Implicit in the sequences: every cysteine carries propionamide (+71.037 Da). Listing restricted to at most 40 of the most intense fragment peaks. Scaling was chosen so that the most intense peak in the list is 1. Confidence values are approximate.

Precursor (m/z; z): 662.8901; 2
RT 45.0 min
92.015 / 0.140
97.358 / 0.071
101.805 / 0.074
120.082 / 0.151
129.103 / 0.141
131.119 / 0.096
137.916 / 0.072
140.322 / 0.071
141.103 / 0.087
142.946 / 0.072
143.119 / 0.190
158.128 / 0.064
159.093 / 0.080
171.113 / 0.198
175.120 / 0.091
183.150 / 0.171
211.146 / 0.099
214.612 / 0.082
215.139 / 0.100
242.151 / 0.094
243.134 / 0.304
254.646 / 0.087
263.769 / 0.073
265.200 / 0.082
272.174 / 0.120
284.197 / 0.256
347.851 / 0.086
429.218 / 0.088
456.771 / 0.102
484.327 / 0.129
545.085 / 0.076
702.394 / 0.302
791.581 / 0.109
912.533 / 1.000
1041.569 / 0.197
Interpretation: GLIEPISMIVPR (99%)
Chemical formula: C60H105N15O16S | Calculated mass: 1323.7584 Da | Precursor mass error: +5.4 ppm | Bond coverage: 7 of 11 | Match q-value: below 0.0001 | Source protein: Coronin-2B (CORO2B, Q9UQ03) | Protein positions: 348-359 | Protein's organism: Homo sapiens
Peak assignments: 912.533: y8 | 243.134: IE internal | 702.394: y6 | 284.197: b3 | 171.113: b2 | 1041.569: y9 | 143.119: a2 | 183.150: PI-CO internal | 484.327: y4 | 272.174: y2 | 456.771: y8++ | 215.139: IE-CO internal | 211.146: PI internal | 175.120: y1 | 429.218: PISM internal

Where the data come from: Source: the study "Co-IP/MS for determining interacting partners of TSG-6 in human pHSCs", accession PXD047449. Source species: Homo sapiens. Conditions of this sample: material: primary hepatic stellate cells; treatment: recombinant His-tagged TSG-6; time: 2 h; extract: anti-His tag co-immunoprecipitation. Protease used: trypsin. Recorded with HCD fragmentation (instrument: Orbitrap Fusion).